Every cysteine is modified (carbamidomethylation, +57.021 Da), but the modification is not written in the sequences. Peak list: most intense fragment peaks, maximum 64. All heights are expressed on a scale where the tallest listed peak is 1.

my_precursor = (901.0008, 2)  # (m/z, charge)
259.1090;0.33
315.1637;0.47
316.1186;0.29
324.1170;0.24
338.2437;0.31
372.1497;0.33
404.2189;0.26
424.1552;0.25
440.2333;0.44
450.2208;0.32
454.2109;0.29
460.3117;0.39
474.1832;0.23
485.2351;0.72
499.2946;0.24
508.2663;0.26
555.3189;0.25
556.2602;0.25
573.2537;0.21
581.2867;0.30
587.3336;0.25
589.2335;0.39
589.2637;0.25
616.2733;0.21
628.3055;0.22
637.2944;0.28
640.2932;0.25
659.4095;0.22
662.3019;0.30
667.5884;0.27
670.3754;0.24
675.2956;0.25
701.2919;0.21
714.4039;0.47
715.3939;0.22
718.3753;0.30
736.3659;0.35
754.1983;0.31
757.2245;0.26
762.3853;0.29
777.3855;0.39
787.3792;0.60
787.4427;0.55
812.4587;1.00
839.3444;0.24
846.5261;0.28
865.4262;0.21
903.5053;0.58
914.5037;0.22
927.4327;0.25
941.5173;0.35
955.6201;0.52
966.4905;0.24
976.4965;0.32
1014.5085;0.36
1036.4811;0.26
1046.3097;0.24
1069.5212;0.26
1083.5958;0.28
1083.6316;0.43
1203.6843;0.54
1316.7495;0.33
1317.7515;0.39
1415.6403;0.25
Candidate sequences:
1. [Acetyl]-QSNILEDLATLTLLSK 0.40
Ion assignments: y4 (460.3117), y8 (846.5261), y11 (1203.6843), y12 (1316.7495), b3 (372.1497), b4 (485.2351), b5-NH3 (581.2867), y12 M+1 (1317.7515)

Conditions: Source organism: Arabidopsis thaliana. The sample: extract: IgG bead affinity purification, in-gel tryptic digest. Proteolysis: trypsin. Spectra from maXis.